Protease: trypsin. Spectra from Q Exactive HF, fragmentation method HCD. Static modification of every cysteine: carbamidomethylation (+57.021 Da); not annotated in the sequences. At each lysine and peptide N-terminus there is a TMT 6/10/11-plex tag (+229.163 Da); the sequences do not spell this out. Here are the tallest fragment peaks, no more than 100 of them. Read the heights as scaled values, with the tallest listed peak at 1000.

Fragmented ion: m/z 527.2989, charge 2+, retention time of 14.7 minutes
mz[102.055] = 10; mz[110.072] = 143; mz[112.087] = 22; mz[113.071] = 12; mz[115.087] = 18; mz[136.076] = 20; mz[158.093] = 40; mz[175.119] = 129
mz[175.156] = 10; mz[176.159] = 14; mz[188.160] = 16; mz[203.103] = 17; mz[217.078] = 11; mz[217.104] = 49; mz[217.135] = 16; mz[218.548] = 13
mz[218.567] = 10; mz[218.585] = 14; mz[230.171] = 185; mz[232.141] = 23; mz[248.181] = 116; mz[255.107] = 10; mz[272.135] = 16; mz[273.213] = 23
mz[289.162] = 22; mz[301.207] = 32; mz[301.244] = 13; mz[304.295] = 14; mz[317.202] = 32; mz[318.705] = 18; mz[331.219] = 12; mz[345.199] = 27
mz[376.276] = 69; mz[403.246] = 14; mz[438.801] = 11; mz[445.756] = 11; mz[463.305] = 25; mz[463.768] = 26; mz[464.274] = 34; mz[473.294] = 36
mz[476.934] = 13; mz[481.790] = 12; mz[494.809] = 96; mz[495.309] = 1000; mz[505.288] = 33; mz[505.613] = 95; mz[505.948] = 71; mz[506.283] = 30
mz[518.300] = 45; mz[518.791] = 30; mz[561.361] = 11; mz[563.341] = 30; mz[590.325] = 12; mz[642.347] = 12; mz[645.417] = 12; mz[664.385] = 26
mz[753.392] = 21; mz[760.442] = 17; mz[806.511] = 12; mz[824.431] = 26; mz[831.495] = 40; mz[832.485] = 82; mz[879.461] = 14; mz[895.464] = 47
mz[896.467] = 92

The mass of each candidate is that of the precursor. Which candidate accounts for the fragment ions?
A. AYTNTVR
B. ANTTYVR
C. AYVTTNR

C.

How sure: firm
Peak annotations: 112.087 = immonium R-NH3, 136.076 = immonium Y, 158.093 = y1-NH3, 175.119 = y1, 230.171 = tag ion, 272.135 = y2-NH3, 273.213 = a1, 289.162 = y2, 301.207 = b1, 464.274 = b2, 518.300 = precursor-H2O^2, 518.791 = precursor-NH3^2, 563.341 = b3, 590.325 = y5, 664.385 = b4, 753.392 = y6